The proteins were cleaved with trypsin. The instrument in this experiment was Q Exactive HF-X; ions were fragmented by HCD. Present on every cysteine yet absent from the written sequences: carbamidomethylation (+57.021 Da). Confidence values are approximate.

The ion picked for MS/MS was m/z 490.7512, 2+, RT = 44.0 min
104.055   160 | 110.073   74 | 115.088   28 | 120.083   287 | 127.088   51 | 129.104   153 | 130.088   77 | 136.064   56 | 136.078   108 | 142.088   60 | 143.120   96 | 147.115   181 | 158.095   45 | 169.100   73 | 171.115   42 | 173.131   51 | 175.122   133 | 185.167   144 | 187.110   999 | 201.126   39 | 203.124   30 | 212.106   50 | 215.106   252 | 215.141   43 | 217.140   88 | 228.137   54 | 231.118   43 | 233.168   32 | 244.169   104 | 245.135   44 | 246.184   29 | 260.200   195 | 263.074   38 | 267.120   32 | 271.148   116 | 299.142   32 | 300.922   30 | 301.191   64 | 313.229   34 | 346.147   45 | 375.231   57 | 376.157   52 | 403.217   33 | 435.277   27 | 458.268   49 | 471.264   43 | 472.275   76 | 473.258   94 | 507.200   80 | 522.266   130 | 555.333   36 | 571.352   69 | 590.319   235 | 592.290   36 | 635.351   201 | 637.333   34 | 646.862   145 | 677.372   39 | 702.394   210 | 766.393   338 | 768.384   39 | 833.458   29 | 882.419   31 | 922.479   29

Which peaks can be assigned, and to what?
147.115: y1 +K, 260.200: y2 +L, 375.231: y3 +D, 522.266: y4 +M[Oxidation], 635.351: y5 +I, 766.393: y6 +M, 215.106: b2 +DV, 346.147: b3 +M, 129.104: y1-18, 130.088: y1-17, 458.268: y4-64, 571.352: y5-64, 702.394: y6-64, 187.110: a2, 203.124: internal VM-28, 217.140: internal MI-28, 231.118: internal VM, 245.135: internal MI, 263.074: internal M[Oxidation]D, 376.157: internal IM[Oxidation]D, 507.200: internal MIM[Oxidation]D, 104.055: imm. M

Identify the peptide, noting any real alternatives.
DVMIM[Oxidation]DLK, 0.99

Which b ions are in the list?
b2 and b3.

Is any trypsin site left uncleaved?
No missed cleavages.